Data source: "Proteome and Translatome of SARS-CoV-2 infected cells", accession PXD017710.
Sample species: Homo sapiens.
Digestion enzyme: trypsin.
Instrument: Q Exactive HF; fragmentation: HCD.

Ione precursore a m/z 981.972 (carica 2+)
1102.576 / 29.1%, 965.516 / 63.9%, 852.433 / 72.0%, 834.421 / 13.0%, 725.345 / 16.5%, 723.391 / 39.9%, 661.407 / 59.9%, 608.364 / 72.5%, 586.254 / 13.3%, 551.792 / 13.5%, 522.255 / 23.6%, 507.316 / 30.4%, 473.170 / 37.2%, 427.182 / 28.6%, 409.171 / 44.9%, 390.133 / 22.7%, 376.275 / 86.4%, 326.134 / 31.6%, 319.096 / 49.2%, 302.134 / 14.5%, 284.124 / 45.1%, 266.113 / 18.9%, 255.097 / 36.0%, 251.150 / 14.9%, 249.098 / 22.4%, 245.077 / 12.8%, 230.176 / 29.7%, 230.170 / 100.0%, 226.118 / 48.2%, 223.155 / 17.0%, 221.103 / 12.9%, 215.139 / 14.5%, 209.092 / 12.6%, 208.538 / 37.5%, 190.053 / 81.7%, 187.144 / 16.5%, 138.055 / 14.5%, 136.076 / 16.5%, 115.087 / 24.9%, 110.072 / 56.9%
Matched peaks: y1+ +K[TMT6plex] at 376.275, y2+ +M at 507.316, y3+ +T at 608.364, y4+ +D at 723.391, y5+ +E at 852.433, y6+ +L at 965.516, y7+ +H at 1102.576, y7++ at 551.792, b1+ +[Acetyl]-M[Oxidation] at 190.053, b2+ +E at 319.096, b3+ +A at 390.133, y5-H2O+ at 834.421, b2-CH4SO+ at 255.097, b3-CH4SO+ at 326.134, b4-CH4SO+ at 427.182, b4-H2O+ at 473.170, b5-H2O+ at 586.254, int(TL-CO) at 187.144, int(TL) at 215.139, int(HL-CO) at 223.155, int(ED) at 245.077, int(HL) at 251.150, int(EAT-H2O) at 284.124, int(EAT) at 302.134, immonium H at 110.072, cleaved tag at 230.170
Rank 1: [Acetyl]-M[Oxidation]EATLEQHLEDTMK[TMT6plex] (confident, 99%)
Elemental formula: C79[13C]4H136N19[15N]O30S2 | Monoisotopic mass: 1961.9277 Da | Explained intensity: 73% | Bond coverage: 10 of 13 | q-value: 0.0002 | Protein's organism: Homo sapiens | Neutral mass: 1961.929 Da